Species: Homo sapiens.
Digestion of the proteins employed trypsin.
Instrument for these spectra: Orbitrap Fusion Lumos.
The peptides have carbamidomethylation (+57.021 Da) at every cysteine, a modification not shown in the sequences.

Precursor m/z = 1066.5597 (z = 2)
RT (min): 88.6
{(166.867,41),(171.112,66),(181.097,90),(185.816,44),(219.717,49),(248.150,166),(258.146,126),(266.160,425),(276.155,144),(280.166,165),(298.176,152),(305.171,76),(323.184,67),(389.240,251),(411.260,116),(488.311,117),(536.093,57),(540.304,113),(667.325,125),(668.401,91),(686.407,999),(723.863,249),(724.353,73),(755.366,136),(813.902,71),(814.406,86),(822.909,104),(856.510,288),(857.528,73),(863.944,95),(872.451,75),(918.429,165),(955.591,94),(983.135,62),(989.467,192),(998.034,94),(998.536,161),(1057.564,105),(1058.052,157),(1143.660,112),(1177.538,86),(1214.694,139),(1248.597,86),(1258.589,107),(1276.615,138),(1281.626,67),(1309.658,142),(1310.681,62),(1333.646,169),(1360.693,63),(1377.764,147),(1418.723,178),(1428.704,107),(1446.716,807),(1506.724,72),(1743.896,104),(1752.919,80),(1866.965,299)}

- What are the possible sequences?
  1) HKGGPMFYASTVGLPTVLEK - 99%

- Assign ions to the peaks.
  276.155 is y2 | 389.240 is y3 | 488.311 is y4 | 686.407 is y6 | 856.510 is y8 | 955.591 is y9 | 1143.660 is y11 | 1214.694 is y12 | 1377.764 is y13 | 1752.919 is y16 | 1866.965 is y18 | 998.034 is y19++ | 266.160 is b2 | 323.184 is b3 | 755.366 is b7 | 918.429 is b8 | 989.467 is b9 | 1177.538 is b11 | 1276.615 is b12 | 1333.646 is b13 | 667.325 is b13++ | 1446.716 is b14 | 723.863 is b14++ | 822.909 is b16++ | 1743.896 is b17 | 872.451 is b17++ | 258.146 is y2-H2O | 668.401 is y6-H2O | 248.150 is b2-H2O | 305.171 is b3-H2O | 1258.589 is b12-H2O | 1428.704 is b14-H2O | 813.902 is b16-H2O++ | 814.406 is b16-NH3++ | 863.944 is b17-NH3++ | 1418.723 is a14 | 1057.564 is precursor-H2O++ | 1058.052 is precursor-NH3++ | 171.112 is internal-GL | 280.166 is internal-PTV-H2O | 298.176 is internal-PTV | 411.260 is internal-LPTV | 540.304 is internal-PTVLE | 998.536 is y19++ iso1

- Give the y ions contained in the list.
  y2, y3, y4, y6, y8, y9, y11, y12, y13, y16, y18 and y19.

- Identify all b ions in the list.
  b2, b3, b7, b8, b9, b11, b12, b13, b14, b16 and b17.

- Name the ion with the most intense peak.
  It is y6 at m/z 686.407: the last 6 residues (PTVLEK), charge 1+.

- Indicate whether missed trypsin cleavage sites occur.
  1, namely after K2.